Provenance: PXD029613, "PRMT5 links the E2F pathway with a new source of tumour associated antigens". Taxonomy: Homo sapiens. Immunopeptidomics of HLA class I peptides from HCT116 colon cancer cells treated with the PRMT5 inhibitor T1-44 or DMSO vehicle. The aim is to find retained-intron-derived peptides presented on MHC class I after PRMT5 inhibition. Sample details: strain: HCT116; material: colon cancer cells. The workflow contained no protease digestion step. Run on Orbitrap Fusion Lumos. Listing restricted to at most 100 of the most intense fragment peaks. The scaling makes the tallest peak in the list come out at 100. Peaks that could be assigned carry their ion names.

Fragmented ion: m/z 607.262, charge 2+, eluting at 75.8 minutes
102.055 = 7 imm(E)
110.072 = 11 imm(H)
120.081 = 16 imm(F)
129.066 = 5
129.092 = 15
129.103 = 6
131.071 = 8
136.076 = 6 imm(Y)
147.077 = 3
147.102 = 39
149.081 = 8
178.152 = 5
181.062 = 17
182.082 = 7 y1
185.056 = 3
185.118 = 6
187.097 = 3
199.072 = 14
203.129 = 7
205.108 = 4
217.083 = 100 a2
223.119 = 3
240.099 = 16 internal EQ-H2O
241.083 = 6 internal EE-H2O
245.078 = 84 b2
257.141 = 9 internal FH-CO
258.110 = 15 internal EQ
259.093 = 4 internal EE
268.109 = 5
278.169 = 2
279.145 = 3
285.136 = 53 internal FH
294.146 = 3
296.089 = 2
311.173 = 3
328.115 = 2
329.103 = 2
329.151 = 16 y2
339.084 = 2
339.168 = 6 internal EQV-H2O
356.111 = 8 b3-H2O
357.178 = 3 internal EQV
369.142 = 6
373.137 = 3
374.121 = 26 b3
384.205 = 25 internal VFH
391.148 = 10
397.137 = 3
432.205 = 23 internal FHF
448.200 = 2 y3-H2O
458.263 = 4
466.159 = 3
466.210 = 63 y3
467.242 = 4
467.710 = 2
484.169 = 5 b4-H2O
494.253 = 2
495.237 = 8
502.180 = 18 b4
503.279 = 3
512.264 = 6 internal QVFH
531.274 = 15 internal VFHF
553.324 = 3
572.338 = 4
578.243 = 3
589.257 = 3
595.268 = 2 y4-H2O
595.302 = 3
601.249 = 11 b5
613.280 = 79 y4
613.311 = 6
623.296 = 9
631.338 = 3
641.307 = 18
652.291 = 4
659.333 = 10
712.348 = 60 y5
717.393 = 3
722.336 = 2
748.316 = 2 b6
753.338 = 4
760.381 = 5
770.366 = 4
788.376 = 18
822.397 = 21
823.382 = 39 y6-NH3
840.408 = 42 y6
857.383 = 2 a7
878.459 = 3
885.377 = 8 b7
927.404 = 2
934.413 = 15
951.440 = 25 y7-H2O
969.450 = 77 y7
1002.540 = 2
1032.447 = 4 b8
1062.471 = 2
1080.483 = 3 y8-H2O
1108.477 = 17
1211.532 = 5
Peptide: DEEQVFHFY, near certain
Modified residues: none
Elemental formula: C57H72N12O18
Intensity explained: 70%
Species: Homo sapiens
Precursor neutral mass: 1212.509 Da